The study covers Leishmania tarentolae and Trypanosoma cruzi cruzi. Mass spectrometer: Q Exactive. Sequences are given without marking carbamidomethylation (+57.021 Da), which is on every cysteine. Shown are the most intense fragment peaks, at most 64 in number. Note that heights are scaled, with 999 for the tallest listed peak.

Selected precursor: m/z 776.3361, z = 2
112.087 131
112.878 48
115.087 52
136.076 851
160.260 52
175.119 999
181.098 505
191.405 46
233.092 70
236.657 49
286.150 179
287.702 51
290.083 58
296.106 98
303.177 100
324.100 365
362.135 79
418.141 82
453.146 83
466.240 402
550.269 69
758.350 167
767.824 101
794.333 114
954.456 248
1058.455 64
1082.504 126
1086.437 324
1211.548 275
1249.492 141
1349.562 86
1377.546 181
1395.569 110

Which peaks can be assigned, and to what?
imm R-NH3 112.087
imm Y 136.076
y(1) 175.119
y(2)-NH3 286.150
internal-CE 290.083
a(2) 296.106
y(2) 303.177
b(2) 324.100
internal-CEQ 418.141
b(3) 453.146
y(3) 466.240
y(8)++ 550.269
y(5) 758.350
precursor-NH3++ 767.824
b(6) 794.333
y(7)-NH3 954.456
y(8)-NH3 1082.504
b(8) 1086.437
y(9)-NH3 1211.548
b(9) 1249.492
a(10) 1349.562
b(10) 1377.546

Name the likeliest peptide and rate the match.
YCEQGRYEYQR (almost certain)

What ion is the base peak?
The peak at m/z 175.119 belongs to y(1), i.e. the last residue (R), charge 1+.

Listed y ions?
y1, y2, y3, y5 and y8.